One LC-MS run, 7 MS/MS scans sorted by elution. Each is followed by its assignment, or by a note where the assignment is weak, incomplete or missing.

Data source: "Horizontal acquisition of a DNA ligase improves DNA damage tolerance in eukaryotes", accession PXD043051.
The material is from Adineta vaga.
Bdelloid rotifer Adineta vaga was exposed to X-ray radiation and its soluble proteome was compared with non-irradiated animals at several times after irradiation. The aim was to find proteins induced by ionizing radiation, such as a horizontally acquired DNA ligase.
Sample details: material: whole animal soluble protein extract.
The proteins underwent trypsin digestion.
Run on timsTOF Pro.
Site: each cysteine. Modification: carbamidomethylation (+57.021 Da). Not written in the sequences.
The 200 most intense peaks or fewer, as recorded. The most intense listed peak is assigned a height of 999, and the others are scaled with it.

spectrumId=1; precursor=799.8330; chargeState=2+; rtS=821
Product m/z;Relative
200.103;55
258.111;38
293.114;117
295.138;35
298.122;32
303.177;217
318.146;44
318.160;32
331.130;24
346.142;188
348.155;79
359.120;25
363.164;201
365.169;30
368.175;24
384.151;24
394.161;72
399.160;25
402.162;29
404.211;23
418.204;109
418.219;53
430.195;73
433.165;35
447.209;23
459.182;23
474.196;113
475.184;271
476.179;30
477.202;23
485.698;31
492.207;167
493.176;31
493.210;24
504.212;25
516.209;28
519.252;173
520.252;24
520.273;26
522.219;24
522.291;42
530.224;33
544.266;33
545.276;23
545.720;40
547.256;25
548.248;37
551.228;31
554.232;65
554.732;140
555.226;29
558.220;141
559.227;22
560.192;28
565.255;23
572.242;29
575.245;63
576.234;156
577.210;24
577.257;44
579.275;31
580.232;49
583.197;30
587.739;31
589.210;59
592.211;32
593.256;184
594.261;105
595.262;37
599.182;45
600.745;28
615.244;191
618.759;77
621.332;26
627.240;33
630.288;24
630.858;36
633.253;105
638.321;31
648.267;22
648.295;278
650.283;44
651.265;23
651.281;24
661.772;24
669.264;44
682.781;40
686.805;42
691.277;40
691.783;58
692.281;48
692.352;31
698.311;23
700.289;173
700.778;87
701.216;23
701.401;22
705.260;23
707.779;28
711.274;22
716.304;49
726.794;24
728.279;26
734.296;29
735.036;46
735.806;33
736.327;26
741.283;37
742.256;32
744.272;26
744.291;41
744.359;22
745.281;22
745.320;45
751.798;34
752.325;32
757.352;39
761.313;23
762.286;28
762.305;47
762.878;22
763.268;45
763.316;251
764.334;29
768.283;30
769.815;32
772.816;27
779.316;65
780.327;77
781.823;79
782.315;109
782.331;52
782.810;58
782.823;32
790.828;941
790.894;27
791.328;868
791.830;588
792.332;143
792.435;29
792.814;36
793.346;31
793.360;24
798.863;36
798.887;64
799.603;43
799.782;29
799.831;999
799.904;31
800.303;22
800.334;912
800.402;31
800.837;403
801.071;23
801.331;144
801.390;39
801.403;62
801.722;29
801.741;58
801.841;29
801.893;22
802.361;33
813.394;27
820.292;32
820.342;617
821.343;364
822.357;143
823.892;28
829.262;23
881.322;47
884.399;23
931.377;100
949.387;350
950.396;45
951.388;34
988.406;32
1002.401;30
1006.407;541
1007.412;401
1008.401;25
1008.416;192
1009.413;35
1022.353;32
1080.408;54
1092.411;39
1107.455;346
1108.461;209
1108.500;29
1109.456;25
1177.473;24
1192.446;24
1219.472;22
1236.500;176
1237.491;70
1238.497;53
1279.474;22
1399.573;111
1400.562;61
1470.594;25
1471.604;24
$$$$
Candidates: no peptide assigned

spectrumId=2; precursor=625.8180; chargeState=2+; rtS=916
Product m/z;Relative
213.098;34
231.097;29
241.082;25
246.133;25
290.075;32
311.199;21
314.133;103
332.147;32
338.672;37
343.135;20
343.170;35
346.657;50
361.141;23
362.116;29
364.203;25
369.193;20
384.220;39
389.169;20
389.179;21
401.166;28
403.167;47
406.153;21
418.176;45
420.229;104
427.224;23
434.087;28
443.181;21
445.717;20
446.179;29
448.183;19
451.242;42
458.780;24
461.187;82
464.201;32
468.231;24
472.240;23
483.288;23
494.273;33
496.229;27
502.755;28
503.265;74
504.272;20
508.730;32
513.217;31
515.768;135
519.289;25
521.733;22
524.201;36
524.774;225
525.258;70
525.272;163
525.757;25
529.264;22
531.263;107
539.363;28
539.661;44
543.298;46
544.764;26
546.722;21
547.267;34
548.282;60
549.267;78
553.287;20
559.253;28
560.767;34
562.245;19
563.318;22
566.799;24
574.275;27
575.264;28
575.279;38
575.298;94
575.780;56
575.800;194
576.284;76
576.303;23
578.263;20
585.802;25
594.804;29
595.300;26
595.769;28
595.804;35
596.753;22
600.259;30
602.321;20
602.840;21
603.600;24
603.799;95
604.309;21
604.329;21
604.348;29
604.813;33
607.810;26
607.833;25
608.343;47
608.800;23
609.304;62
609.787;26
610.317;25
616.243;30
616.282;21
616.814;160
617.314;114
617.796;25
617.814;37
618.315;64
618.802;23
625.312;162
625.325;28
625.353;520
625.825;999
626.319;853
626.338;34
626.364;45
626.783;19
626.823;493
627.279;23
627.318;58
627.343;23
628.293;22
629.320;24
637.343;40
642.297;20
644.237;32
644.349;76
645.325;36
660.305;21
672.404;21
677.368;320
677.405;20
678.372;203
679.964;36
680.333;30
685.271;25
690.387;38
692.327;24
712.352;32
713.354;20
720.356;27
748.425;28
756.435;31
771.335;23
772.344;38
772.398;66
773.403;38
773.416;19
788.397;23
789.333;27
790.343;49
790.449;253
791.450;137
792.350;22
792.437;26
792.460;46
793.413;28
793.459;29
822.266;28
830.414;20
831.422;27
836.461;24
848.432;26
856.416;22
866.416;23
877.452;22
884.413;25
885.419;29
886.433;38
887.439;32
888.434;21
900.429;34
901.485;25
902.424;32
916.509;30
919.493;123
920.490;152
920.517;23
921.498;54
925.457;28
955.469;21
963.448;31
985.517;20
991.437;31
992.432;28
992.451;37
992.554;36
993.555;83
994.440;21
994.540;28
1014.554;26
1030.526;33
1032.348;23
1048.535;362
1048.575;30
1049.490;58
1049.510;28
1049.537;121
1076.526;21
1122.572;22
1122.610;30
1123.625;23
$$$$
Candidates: not identified

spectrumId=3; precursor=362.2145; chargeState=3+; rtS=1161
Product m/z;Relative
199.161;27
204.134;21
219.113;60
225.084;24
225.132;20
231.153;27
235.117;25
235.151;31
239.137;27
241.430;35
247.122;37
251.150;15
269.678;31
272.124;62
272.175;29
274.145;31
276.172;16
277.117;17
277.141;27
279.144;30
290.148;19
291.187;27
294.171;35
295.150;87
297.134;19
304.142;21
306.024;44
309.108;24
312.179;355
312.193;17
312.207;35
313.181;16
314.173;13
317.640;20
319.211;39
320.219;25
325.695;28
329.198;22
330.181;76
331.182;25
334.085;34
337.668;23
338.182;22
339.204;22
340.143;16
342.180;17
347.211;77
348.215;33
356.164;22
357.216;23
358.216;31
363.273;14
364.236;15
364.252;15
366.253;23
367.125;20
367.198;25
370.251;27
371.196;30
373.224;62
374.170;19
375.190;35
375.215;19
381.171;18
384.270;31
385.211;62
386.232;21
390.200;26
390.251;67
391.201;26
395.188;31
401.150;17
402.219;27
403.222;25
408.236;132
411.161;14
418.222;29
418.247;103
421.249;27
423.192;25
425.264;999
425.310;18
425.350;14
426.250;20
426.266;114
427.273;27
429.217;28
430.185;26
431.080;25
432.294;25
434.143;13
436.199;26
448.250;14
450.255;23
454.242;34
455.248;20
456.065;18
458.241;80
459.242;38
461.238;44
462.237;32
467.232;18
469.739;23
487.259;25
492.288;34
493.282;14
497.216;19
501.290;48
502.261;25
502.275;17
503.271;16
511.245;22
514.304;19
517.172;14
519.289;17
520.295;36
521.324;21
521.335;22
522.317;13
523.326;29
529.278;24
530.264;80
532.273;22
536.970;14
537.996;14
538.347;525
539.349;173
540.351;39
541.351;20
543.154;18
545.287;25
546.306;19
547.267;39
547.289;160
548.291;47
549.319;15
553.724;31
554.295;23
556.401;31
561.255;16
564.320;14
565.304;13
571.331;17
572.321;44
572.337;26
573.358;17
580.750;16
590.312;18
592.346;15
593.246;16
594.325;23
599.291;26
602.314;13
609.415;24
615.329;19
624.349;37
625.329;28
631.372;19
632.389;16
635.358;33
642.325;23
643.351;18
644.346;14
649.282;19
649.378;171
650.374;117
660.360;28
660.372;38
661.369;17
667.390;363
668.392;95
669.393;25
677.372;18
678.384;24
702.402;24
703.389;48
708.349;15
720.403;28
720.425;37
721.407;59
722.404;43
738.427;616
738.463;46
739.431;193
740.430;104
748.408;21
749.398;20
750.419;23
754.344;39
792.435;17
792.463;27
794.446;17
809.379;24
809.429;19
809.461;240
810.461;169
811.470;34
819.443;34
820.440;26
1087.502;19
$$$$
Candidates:
* K(me)FGAELIHR: moderate
Fragment ions: internal-IH (251.150) | y4^2+ (269.678) | b2-H2O (272.175) | b5^2+ (274.145) | y2-H2O (294.171) | y2-NH3 (295.150) | y2 (312.179) | y2 iso1 (313.181) | internal-AEL (314.173) | a3 (319.211) | b3-H2O (329.198) | b3-NH3 (330.181) | b3-NH3 iso1 (331.182) | b3 (347.211) | b3 iso1 (348.215) | internal-LIH (364.236) | internal-GAEL (371.196) | a4 (390.251) | y3-NH3 (408.236) | b4 (418.247) | y3 (425.264) | internal-ELIH (493.282) | y4-NH3 (521.324) | b5-H2O (529.278) | b5-NH3 (530.264) | y4 (538.347) | y4 iso1 (539.349) | y4 iso2 (540.351) | y4 iso3 (541.351) | b5 (547.289) | b5 iso1 (548.291) | b6-NH3 (643.351) | y5-H2O (649.378) | b6 (660.372) | y5 (667.390) | y5 iso1 (668.392) | y5 iso2 (669.393) | y6-H2O (720.425) | y6-NH3 (721.407) | y6-NH3 iso1 (722.404) | y6 (738.427) | y6 iso1 (739.431) | y6 iso2 (740.430)

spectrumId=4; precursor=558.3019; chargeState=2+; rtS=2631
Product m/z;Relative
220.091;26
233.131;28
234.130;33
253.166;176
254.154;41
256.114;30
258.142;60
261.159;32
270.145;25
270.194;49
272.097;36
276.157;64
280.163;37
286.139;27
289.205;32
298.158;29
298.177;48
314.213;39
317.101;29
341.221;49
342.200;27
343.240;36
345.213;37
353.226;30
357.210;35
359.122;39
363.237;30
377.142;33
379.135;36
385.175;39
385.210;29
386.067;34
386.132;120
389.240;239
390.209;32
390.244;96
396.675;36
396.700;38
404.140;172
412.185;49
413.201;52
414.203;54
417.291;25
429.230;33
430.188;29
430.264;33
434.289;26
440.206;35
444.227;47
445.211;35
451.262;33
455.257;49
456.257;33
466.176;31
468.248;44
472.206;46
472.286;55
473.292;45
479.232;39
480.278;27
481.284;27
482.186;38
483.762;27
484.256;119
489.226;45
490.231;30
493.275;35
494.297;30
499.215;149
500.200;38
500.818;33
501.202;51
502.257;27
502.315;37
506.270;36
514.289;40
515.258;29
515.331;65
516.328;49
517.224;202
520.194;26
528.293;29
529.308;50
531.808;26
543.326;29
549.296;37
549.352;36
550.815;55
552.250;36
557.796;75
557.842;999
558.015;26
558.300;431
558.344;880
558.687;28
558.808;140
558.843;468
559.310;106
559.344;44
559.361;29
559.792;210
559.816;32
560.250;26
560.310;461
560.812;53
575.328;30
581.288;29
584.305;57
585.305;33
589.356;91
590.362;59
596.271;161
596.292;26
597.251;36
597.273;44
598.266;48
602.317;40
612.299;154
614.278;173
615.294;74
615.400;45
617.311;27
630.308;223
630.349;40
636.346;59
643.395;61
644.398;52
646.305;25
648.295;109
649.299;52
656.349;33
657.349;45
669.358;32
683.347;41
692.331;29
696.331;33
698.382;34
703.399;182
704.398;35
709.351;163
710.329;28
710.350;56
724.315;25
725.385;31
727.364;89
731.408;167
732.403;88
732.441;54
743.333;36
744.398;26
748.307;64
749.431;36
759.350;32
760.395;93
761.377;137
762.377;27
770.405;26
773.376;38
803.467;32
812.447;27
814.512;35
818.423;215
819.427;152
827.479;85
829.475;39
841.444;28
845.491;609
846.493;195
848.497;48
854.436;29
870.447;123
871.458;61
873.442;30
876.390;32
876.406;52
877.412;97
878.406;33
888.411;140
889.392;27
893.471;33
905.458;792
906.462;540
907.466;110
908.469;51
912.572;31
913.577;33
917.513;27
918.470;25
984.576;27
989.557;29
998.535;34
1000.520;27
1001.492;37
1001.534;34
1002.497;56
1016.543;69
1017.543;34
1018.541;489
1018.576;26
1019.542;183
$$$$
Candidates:
* PLSDNSIIEK: very high
Modified residues: none | Theoretical neutral mass: 1114.5870 Da | Termini: one end was not made by the enzyme
Fragment ions: y2-H2O (258.142) | y2 (276.157) | b3-H2O (280.163) | b3 (298.177) | a4 (385.210) | y3 (389.240) | y3 iso1 (390.244) | internal-SDNS (404.140) | b4 (413.201) | y8-H2O^2+ (444.227) | precursor-H2O^2+ (549.296) | precursor^2+ (558.300) | y5 (589.356) | y5 iso1 (590.362) | b6-H2O (596.271) | b6-NH3 (597.251) | b6-H2O iso1 (597.273) | b6 (614.278) | y6 (703.399) | y6 iso1 (704.398) | b7-H2O (709.351) | b7-NH3 (710.329) | b7-H2O iso1 (710.350) | b7 (727.364) | y7 (818.423) | y7 iso1 (819.427) | y8 (905.458) | y8 iso1 (906.462) | y8 iso2 (907.466) | y8 iso3 (908.469) | y9-H2O (1000.520) | y9 (1018.541) | y9 iso1 (1019.542)

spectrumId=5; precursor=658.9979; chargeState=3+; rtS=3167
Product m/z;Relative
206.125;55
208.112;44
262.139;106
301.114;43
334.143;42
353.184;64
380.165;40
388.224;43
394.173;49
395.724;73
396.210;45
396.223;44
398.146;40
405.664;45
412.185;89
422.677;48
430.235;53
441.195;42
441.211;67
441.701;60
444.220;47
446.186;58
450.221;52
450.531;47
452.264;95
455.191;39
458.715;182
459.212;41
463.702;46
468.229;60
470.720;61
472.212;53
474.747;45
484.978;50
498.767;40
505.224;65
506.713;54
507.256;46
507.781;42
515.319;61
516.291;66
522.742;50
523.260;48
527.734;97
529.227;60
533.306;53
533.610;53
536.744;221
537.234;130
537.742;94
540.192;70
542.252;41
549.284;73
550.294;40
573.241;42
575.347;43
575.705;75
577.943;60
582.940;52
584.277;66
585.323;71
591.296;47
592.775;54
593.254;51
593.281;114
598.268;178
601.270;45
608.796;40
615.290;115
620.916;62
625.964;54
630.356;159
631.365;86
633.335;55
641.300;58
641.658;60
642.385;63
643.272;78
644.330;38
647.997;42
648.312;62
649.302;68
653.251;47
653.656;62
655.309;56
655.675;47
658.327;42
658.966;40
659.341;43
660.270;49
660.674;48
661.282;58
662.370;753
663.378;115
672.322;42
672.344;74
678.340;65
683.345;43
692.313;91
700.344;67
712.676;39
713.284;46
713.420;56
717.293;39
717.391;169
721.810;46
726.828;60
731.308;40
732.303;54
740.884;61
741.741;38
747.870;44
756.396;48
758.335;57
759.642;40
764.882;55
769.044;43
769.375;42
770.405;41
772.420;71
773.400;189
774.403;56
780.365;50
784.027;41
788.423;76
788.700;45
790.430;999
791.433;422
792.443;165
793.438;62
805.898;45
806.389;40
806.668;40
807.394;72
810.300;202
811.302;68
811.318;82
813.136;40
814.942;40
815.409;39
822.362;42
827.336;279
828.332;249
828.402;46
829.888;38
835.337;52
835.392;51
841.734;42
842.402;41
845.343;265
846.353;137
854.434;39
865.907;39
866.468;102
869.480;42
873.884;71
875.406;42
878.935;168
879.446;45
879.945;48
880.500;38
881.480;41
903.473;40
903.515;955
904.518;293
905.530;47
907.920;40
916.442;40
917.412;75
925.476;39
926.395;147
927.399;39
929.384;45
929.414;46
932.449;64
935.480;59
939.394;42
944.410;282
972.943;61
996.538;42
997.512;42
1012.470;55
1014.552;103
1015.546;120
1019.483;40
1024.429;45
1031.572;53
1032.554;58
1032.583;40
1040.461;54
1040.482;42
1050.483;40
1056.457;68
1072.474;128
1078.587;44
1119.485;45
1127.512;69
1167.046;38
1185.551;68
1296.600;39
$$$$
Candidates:
* EDGKWNS(fo)LNLQSTLVDK: very low
Fragment ions: y2 (262.139) | y7^2+ (395.724) | y7^2+ iso1 (396.223) | b4-H2O (412.185) | y8^2+ (452.264) | b8-H2O^2+ (470.720) | b9-H2O^2+ (527.734) | b9^2+ (536.744) | y5 (575.347) | b10-H2O^2+ (584.277) | b10^2+ (593.281) | b5-H2O (598.268) | b11-H2O^2+ (648.312) | y6 (662.370) | y6 iso1 (663.378) | b12-NH3^2+ (692.313) | b6-NH3 (713.284) | y13-NH3^2+ (764.882) | y7-H2O (772.420) | y13^2+ (773.400) | y7 (790.430) | y7 iso1 (791.433) | y7 iso2 (792.443) | b7-H2O (827.336) | b7-H2O iso1 (828.332) | b7 (845.343) | b7 iso1 (846.353) | y8 (903.515) | y8 iso1 (904.518) | b9 (1072.474) | b10 (1185.551) | b11-NH3 (1296.600)

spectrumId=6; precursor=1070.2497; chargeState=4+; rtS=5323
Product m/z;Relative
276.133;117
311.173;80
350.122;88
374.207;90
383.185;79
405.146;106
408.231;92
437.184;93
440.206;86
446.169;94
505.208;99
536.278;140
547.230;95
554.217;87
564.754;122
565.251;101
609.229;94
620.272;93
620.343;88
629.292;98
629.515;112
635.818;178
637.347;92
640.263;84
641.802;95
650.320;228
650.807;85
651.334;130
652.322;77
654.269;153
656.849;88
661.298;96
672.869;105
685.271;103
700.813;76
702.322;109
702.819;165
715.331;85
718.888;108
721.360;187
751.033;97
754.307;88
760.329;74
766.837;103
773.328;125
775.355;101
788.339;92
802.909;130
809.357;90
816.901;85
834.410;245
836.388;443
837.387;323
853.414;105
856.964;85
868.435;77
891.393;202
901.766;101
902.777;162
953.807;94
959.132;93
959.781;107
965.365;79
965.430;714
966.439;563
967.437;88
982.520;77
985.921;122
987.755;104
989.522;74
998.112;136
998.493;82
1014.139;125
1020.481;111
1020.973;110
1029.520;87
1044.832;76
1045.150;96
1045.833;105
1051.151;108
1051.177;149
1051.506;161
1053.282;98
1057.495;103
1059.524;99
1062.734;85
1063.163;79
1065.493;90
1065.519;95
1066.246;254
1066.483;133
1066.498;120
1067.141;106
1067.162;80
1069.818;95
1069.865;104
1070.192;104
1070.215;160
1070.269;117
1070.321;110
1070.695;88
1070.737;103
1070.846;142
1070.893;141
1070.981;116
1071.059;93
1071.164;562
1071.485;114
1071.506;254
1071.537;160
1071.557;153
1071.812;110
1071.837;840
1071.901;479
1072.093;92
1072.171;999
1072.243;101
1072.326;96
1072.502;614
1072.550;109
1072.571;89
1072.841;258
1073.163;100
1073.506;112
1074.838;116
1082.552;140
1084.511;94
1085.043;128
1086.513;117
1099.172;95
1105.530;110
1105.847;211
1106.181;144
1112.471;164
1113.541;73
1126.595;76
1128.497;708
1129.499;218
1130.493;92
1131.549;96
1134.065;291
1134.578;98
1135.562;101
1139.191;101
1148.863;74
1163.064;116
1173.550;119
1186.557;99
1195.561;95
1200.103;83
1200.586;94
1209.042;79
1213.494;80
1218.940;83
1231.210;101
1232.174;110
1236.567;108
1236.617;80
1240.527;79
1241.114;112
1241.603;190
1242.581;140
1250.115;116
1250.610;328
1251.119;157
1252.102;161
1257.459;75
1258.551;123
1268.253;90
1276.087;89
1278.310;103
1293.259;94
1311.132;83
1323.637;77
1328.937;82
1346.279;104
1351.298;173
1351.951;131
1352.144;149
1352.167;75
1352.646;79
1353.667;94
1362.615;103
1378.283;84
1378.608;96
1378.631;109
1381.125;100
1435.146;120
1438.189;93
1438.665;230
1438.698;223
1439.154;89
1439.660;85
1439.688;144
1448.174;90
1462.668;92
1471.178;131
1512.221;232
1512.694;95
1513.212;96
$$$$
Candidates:
* VRSFIQAAHDEAAGYATN(deam)HIIMTFGGDFQYEDANQNFK: very low
* VRSFIQAAHDEAAGYATNHIIMTFGGDFQYEDANQNFK with an M+1 precursor: very low
* VRSFIQ(deam)AAHDEAAGYATNHIIMTFGGDFQYEDANQNFK: very low
* VR(cit)SFIQAAHDEAAGYATNHIIMTFGGDFQYEDANQNFK: very low
Fragment ions, assuming the first: y3 (408.231) | internal-MTFG (437.184) | y4 (536.278) | y9^2+ (564.754) | y9^2+ iso1 (565.251) | y10-NH3^2+ (620.272) | y5 (650.320) | y11^2+ (702.322) | y11^2+ iso1 (702.819) | y6 (721.360) | y13^2+ (788.339) | y7 (836.388) | y7 iso1 (837.387) | b25^3+ (901.766) | b27^3+ (959.132) | y8 (965.430) | y8 iso1 (966.439) | y8 iso2 (967.437) | y9 (1128.497) | y9 iso1 (1129.499) | b21^2+ (1134.065) | b32^3+ (1186.557) | y21-H2O^2+ (1236.567) | b11-H2O (1236.617) | b23-H2O^2+ (1241.114) | b23-NH3^2+ (1241.603) | b23^2+ (1250.115) | b23^2+ iso1 (1250.610) | b23^2+ iso2 (1251.119) | b24^2+ (1323.637) | b36^3+ (1328.937) | b25^2+ (1352.144) | b25^2+ iso1 (1352.646) | b27^2+ (1438.189) | b27^2+ iso1 (1438.698) | y27^2+ (1512.694)

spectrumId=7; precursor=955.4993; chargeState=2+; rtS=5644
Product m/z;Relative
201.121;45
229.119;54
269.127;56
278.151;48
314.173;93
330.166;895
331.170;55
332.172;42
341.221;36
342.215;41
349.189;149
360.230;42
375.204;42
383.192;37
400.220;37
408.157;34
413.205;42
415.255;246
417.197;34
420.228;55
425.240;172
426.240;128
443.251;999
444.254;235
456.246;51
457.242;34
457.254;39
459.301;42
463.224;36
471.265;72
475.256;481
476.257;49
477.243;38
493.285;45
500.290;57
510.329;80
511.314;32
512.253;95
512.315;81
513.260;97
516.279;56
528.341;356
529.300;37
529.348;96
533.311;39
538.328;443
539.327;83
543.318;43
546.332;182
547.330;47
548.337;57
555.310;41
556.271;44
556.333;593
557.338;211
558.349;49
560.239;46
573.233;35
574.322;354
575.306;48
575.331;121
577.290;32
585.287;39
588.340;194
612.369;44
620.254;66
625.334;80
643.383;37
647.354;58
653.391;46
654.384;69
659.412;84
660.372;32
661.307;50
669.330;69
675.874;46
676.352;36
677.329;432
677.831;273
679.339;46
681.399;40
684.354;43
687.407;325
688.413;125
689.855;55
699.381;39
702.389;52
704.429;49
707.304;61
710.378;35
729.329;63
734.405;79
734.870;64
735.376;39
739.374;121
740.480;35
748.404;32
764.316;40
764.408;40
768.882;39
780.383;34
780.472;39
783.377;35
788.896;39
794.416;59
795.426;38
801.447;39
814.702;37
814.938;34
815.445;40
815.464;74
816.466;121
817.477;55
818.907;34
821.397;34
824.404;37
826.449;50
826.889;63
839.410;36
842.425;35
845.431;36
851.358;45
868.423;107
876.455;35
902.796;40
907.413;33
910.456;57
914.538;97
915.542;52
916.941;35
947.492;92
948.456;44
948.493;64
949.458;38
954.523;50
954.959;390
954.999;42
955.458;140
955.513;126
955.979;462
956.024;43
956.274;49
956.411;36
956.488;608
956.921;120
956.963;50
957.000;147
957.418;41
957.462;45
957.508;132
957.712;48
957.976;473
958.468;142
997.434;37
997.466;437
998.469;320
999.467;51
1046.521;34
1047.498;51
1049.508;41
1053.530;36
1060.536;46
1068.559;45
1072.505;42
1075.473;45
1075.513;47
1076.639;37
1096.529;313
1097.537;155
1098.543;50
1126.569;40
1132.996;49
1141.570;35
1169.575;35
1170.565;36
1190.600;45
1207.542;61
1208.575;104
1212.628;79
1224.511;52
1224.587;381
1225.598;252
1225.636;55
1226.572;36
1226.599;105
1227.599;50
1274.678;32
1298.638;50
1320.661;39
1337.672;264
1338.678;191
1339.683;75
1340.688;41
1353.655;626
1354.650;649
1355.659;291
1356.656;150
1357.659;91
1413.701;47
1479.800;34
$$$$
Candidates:
* TLDLIPSPYDFNILCK with an M+1 precursor: very high
Modified residues: only the fixed ones | Theoretical neutral mass: 1907.9703 Da
Fragment ions: b3 (330.166) | b3 iso1 (331.170) | internal-NIL (341.221) | internal-FNI (375.204) | a4 (415.255) | y3 (420.228) | b4-H2O (425.240) | b4 (443.251) | b4 iso1 (444.254) | y4-NH3 (516.279) | a5 (528.341) | a5 iso1 (529.348) | y4 (533.311) | b5-H2O (538.328) | b5-H2O iso1 (539.327) | b5 (556.333) | b5 iso1 (557.338) | internal-PSPYD (560.239) | y9^2+ (585.287) | y5 (647.354) | b6 (653.391) | y11^2+ (677.329) | y11^2+ iso1 (677.831) | internal-PSPYDF (707.304) | y6 (794.416) | y6 iso1 (795.426) | y14-NH3^2+ (839.410) | precursor^2+ (954.999) | y8 (1072.505) | y9 (1169.575) | y11 (1353.655) | y11 iso1 (1354.650) | y11 iso2 (1355.659) | y11 iso3 (1356.656)